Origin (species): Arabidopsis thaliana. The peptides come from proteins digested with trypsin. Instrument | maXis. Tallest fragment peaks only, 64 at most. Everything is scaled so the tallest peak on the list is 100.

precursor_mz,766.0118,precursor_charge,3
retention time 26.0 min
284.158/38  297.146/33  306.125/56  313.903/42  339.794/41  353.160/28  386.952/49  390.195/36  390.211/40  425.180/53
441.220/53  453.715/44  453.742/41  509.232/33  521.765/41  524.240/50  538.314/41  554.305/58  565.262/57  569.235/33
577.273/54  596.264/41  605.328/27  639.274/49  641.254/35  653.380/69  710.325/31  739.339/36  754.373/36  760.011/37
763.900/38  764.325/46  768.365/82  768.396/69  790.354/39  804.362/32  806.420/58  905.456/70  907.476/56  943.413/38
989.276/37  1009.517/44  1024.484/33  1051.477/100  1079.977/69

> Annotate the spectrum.
441.220 y3 +HER, 554.305 y4 +L, 653.380 y5 +V, 768.396 y6 +D, 905.456 y7 +H, 521.765 y8²⁺ +H, 1051.477 y17²⁺, 1079.977 y18²⁺ +G, 425.180 b4, 524.240 b5 +V, 639.274 b6 +D, 577.273 y9-H2O²⁺, 306.125 b3-H2O, 760.011 precursor-H2O³⁺

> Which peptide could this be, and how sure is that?
HGETVDVEEEEHHDVLHER
Estimated probability: 99%

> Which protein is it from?
At2g44720/F16B22.21 (At2g44710, Q8RWQ1), residues 190 to 208 (not unique: other genes encoding it, 4).

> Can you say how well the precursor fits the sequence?
Expected m/z 766.0123; deviation -0.7 ppm.